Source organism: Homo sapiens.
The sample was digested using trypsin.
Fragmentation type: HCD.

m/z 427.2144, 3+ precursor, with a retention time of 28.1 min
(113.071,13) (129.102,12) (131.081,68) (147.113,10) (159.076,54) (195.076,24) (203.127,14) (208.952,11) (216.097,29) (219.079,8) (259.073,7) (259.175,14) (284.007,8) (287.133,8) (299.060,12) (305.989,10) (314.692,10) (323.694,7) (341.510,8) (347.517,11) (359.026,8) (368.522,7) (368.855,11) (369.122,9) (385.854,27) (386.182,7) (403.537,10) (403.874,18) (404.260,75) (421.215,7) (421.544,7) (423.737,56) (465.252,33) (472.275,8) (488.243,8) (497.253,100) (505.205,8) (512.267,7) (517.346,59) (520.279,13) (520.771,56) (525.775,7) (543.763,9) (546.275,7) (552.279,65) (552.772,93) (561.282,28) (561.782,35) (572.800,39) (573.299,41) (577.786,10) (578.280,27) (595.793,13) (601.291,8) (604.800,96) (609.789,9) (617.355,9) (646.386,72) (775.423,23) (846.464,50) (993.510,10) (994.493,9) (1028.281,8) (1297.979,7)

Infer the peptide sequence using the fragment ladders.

With m/z 427.2144 and charge 3+, the precursor has a neutral mass of 1278.621 Da.

Take water plus a proton (19.018) as the start and read the y series from the C-terminus:
y1 147.113: +128.095 = K
y3 404.260: +257.147 = a gap that fits E + K, or R + T (order open)
y4 517.346: +113.086 = L/I
y5 646.386: +129.040 = E
y6 775.423: +129.037 = E
y7 846.464: +71.041 = A
y8 993.510: +147.046 = M(+15.99)
Subtracting the last y ion from MH+: 286.12 = an unread stretch

With a proton (1.007) as the starting point, the b ladder from the N-terminus reads:
b2 159.076: +158.069 = a gap that fits A + S, or G + T (order open)
b3 287.133: +128.057 = Q
b5 505.205: +218.072 = a gap that fits A + M(+15.99), or M + S (order open)

So far the sequence reads <gap 158.069>QM(ox)AEEL<gap 257.147>K, with masses in place of the unread parts. Mass does not tell L from I, so L stands for either.

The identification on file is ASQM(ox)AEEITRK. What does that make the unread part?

Gap 158.069 -> AS (158.069)
Gap 257.147 -> TR (257.149)
The peptide's calculated mass is 1278.624 Da.

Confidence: firm
Marked peaks: 497.253 y8++ | 604.800 y10++ | 552.772 y9-NH3++ | 404.260 y3 | 646.386 y5 | 131.081 a2 | 552.279 y9-H2O++ | 517.346 y4 | 423.737 y7++ | 159.076 b2 | 846.464 y7 | 573.299 y10-CH4SO++ M+1 | 572.800 y10-CH4SO++ | 561.782 y9++ M+1 | 465.252 y8-CH4SO++ | 216.097 int(SQ) | 561.282 y9++ | 775.423 y6 | 259.175 y4++ | 595.793 y10-H2O++ | 129.102 y1-H2O | 147.113 y1 | 403.537 y10+++ | 314.692 y5-H2O++ | 993.510 y8 | 219.079 int(M(ox)A) | 505.205 b5 | 488.243 y8-H2O++ | 287.133 b3 | 421.215 precursor-H2O+++ | 421.544 precursor-NH3+++ | 323.694 y5++